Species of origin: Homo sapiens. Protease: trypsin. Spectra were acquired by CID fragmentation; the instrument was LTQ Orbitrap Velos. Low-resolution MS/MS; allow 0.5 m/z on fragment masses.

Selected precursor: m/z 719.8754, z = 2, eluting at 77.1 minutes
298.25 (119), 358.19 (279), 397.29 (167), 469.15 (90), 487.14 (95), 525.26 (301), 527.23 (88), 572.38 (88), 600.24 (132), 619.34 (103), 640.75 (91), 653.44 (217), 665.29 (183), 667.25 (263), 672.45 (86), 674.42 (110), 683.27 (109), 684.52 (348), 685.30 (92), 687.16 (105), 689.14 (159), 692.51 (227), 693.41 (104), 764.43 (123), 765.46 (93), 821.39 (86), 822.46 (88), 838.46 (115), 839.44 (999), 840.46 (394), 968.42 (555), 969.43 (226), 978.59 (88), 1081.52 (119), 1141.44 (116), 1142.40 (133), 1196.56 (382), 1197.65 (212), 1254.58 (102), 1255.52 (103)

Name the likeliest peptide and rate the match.
IEDLEEGQQVIR[Label:13C(6)15N(4)]
Posterior probability: 0.99

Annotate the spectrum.
y2 298.25 | b3 358.19 | y3 397.29 | y4 525.26 | b5 600.24 | y5 653.44 | y7-H2O 821.39 | y7 839.44 | y7 isotope 840.46 | y8 968.42 | y8 isotope 969.43 | y9 1081.52 | b10 1141.44 | y10 1196.56 | y10 isotope 1197.65 | b11 1254.58

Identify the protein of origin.
Cytoskeleton-associated protein 5 (CKAP5, Q14008), residues 1655 to 1666.

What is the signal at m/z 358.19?
m/z 358.19 is due to b3, that is, the first 3 residues (IED), charge 1+.